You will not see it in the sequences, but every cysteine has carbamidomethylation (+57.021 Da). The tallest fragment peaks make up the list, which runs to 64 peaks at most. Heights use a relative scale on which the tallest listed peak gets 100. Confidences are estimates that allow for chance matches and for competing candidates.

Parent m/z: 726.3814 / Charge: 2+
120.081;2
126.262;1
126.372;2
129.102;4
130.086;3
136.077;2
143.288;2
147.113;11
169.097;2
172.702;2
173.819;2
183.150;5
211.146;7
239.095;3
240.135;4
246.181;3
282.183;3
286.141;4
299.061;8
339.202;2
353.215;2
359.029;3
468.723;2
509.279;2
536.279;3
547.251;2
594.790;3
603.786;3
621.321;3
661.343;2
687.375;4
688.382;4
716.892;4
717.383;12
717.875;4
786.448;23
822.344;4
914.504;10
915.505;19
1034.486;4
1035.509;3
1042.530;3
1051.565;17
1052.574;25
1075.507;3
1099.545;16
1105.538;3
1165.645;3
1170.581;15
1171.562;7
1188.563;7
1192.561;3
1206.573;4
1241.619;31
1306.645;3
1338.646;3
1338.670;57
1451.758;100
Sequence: LPAAGSGDMIVATVK with a sodium ion in place of a proton (+21.982 Da); the site is not settled [high, 90%]
From protein: Large ribosomal subunit protein uL14 (LOC118279949, Q962Y9)
Protein's organism: Spodoptera frugiperda
Neutral mass: 1450.748 Da
Peak assignments:
147.113  y1
246.181  y2
1042.530  y10
1099.545  y11
1170.581  y12
1241.619  y13
621.321  y13++
1338.670  y14
211.146  b2
282.183  b3
353.215  b4
822.344  b9
1034.486  b11
1105.538  b12
1206.573  b13
129.102  y1-H2O
130.086  y1-NH3
536.279  b7-H2O
1188.563  b13-H2O
183.150  a2
717.383  p-H2O++
717.875  p-NH3++
1451.758  p
169.097  internal PA
240.135  internal PAA

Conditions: Species listed for the study: Spodoptera frugiperda and Trichoplusia ni. Conditions of this sample: strain: High Five; material: cells; extract: tryptic peptides, high pH reversed-phase prefractionated; method: MaxQuant Andromeda peak list, HCD FTMS. Protein digestion was performed with trypsin. Multiply charged fragments may be listed at their singly charged m/z, since the data were charge-deconvoluted.